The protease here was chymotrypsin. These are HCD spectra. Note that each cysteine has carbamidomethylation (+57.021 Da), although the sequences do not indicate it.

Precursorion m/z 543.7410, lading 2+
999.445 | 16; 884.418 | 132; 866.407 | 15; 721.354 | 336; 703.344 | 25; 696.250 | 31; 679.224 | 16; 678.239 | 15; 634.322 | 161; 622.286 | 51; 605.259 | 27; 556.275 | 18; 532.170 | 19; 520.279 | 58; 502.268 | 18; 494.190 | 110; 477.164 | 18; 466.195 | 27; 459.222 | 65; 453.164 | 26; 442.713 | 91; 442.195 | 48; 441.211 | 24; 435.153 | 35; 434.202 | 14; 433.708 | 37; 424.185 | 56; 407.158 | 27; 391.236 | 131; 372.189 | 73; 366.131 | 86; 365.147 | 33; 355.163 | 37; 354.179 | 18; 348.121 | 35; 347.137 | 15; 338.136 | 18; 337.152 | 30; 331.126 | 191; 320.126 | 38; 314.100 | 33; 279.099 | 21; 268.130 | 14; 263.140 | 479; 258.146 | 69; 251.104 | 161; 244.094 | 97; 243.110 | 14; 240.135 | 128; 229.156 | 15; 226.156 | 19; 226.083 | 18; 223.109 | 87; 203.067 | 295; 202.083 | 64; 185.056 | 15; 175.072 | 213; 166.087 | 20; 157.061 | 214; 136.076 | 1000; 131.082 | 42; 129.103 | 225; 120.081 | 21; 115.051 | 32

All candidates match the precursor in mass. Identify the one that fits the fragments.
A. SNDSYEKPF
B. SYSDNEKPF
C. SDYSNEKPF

Choice C, SDYSNEKPF. Tally of matched b and y ions: 7 for A, 10 for B and 13 for C.

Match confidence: almost certain, 99%
Assigned peaks: 120.081 [F immonium], 136.076 [Y immonium], 166.087 [y1], 175.072 [a2], 185.056 [b2-H2O], 202.083 [internal-SN], 203.067 [b2], 223.109 [internal-YS-CO], 226.083 [internal-NE-H2O], 226.156 [internal-KP], 240.135 [internal-EK-H2O], 244.094 [internal-NE], 251.104 [internal-YS], 258.146 [internal-EK], 263.140 [y2], 279.099 [internal-DY], 331.126 [internal-SNE], 338.136 [a3], 347.137 [internal-YSN-H2O], 348.121 [b3-H2O], 354.179 [internal-NEK-H2O], 365.147 [internal-YSN], 366.131 [b3], 372.189 [internal-NEK], 391.236 [y3], 433.708 [y7-H2O++], 434.202 [y7-NH3++], 435.153 [b4-H2O], 442.713 [y7++], 453.164 [b4], 459.222 [internal-SNEK], 494.190 [internal-YSNE], 502.268 [y4-H2O], 520.279 [y4], 634.322 [y5], 678.239 [b6-H2O], 679.224 [b6-NH3], 696.250 [b6], 703.344 [y6-H2O], 721.354 [y6], 866.407 [y7-H2O], 884.418 [y7], 999.445 [y8]